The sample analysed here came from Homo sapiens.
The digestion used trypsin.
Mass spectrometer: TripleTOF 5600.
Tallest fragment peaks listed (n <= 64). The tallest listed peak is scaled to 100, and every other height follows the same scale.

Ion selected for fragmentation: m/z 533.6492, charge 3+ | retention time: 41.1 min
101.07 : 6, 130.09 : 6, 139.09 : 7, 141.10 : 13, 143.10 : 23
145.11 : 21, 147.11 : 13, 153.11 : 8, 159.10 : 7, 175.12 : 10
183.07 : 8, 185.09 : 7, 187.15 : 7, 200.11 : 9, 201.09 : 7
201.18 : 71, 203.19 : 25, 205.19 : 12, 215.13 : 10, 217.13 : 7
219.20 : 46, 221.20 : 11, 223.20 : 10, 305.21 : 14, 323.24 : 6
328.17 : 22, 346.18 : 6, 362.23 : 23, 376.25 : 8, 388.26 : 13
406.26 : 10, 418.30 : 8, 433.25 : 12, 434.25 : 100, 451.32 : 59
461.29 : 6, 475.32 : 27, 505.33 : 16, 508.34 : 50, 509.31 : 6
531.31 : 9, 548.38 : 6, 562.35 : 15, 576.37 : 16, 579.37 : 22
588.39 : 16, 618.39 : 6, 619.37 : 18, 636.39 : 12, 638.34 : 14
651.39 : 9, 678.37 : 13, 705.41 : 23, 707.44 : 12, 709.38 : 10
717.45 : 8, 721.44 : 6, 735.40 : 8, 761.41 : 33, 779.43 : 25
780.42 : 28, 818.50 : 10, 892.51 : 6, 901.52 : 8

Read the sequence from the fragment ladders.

The precursor m/z of 533.6492 at charge 3+ translates to a neutral mass of 1597.926 Da.

y series, read from the C-terminus, starting from water plus a proton (19.018):
y1 451.32: +432.30 = K(+304.21)
y2 508.34: +57.02 = G
y3 636.39: +128.05 = Q
y4 707.44: +71.05 = A
Last y ion to whole peptide (MH+): 891.49 = residues left unassigned

Start at 1.007 (a proton) and follow the b series from the N-terminus:
b1 434.25: +433.24 = E with the terminal +304.21
b2 531.31: +97.06 = P
b3 678.37: +147.06 = F
b4 779.43: +101.06 = T
b5 892.51: +113.08 = L/I

The match is the peptide (itraq8)-EPFTIAQGK(itraq8). Its calculated mass is 1597.929 Da. The mass differences alone cannot distinguish L from I.

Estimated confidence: 99%
Peak assignments:
b1 434.25
y1 451.32
y2 508.34
b4-H2O 761.41
b4 779.43
y3-NH3 619.37
tag ion 305.21
b3 678.37
y3 636.39
y4 707.44
a1 406.26
b2 531.31
y6 2+ 461.29
b5 892.51